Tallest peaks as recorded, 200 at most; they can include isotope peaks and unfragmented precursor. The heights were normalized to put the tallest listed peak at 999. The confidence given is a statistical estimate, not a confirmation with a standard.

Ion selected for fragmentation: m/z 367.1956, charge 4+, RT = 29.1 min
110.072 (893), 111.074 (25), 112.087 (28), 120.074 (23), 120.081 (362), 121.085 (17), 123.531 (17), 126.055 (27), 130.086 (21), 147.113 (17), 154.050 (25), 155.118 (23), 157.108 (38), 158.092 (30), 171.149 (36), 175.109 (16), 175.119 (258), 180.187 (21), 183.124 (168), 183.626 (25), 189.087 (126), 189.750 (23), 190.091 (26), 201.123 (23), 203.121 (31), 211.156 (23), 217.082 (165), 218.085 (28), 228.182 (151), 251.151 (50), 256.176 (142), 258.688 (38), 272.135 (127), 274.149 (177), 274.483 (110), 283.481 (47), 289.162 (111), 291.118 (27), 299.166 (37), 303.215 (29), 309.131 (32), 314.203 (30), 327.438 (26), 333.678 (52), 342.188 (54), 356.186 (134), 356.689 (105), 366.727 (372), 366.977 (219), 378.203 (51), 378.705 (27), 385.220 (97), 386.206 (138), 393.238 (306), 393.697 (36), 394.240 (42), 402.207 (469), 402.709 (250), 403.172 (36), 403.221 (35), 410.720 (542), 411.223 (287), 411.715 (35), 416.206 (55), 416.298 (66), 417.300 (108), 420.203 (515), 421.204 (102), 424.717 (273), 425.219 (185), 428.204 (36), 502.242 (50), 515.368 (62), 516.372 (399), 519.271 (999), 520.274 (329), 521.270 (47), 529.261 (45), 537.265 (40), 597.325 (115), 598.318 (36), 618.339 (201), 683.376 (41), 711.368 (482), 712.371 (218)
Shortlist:
* RVHFGNHVVMNR	0.99
Modified residues: none; Elemental formula: C63H100N24O15S; Bonds covered: 9 of 11; Protein: Galactoside-binding soluble lectin 13 (LGALS13, Q9UHV8); Position in protein: 55-66; Species: Homo sapiens; Residues the ladder does not order: R1-V2, F4-G5
Fragment annotation: y_1 at 175.119 | y_2 at 289.162 | y_3 at 420.203 | y_4 at 519.271 | y_5 at 618.339 | y_6 2+ at 378.203 | y_9 2+ at 537.265 | b_2 at 256.176 | b_3 at 393.238 | b_5 at 597.325 | b_5 2+ at 299.166 | b_6 at 711.368 | b_6 2+ at 356.186 | b_7 2+ at 424.717 | b_7 3+ at 283.481 | y_1-H2O at 157.108 | y_1-NH3 at 158.092 | y_2-NH3 at 272.135 | y_3-NH3 at 403.172 | y_4-NH3 at 502.242 | b_2-NH3 2+ at 120.081 | b_7-NH3 2+ at 416.206 | a_2 at 228.182 | a_6 at 683.376 | internal-GNH at 309.131 | imm(H) at 110.072 | imm(R-NH3) at 112.087 | imm(H) isotope at 111.074 | b_6 2+ isotope at 356.689 | y_6 2+ isotope at 378.705 | b_3 isotope at 394.240 | y_3 isotope at 421.204 | b_7 2+ isotope at 425.219 | y_4 isotope at 520.274 | b_6 isotope at 712.371

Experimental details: The sample derives from Homo sapiens. Which fragmentation method? HCD.